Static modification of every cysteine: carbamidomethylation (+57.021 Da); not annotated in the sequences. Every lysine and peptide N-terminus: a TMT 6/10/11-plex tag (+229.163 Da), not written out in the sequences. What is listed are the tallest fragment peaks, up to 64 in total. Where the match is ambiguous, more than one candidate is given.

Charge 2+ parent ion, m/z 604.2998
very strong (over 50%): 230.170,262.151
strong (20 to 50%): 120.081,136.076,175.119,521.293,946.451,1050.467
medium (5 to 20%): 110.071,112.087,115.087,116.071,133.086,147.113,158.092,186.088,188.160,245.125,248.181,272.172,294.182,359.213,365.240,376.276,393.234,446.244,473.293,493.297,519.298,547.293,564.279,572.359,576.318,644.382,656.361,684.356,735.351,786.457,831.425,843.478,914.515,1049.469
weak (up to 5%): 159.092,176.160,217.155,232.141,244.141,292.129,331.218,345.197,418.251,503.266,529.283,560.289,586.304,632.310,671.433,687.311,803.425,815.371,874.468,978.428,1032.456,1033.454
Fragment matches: 175.12 -> y1, 262.15 -> y2, 687.31 -> y5, 815.37 -> y6, 393.23 -> b1, 521.29 -> b2, 684.36 -> b3, 831.43 -> b4, 946.45 -> b5, 158.09 -> y1-NH3, 244.14 -> y2-H2O, 245.13 -> y2-NH3, 365.24 -> a1, 493.30 -> a2, 656.36 -> a3, 803.43 -> a4, 292.13 -> internal QY, 112.09 -> R-NH3 immonium, 120.08 -> F immonium, 136.08 -> Y immonium, 230.17 -> whole tag
Proposed sequence: YQYFDSR
ID confidence: 0.99
Chemical formula: C53[13C]4H79N12[15N]O16; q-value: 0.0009; Measured neutral mass: 1206.585 Da; Residues the ladder does not order: none

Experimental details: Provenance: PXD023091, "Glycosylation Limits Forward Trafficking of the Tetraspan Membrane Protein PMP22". The sample material stems from Homo sapiens. Sample details: strain: HEK293; material: cell lysate; treatment: anti-myc co-immunoprecipitation (PMP22 bait); extract: anti-myc immunoprecipitate; method: TMT 6-plex, MudPIT LC-MS/MS. Proteins were proteolysed with trypsin. Fragmentation technique: HCD.